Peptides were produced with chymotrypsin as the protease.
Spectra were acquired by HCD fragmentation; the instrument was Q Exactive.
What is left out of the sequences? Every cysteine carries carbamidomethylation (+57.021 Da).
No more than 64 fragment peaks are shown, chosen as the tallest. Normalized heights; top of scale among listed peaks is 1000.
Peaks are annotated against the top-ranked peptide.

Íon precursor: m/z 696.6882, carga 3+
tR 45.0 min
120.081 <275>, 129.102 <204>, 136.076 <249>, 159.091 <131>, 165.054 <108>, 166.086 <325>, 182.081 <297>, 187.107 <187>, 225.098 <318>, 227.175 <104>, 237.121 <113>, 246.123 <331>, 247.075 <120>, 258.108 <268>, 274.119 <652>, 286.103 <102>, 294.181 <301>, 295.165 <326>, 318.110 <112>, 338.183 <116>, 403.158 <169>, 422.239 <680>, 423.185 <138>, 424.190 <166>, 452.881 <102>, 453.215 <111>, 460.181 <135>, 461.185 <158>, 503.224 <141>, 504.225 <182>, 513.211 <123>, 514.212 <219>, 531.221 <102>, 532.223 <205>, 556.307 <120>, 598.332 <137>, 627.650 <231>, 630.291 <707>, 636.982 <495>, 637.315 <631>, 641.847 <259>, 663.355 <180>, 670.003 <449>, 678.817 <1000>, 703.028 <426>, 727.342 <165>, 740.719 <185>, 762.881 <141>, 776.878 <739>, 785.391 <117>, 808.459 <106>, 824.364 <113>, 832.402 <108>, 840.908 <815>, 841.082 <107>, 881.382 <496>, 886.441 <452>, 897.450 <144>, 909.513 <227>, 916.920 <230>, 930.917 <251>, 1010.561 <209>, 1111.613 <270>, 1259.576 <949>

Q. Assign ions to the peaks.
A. 182.081 is y1+ | 295.165 is y2+ | 225.098 is b2+ | 338.183 is b3+ | 1259.576 is b11+ | 630.291 is b11++ | 678.817 is b12++ | 727.342 is b13++ | 776.878 is b14++ | 840.908 is b15++ | 897.450 is b16++ | 832.402 is b15-NH3++ | 294.181 is int. PPV | 422.239 is int. PPVQ | 136.076 is imm Y

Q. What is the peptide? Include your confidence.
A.
* SHLQDNIQHADPPVQILY | very strong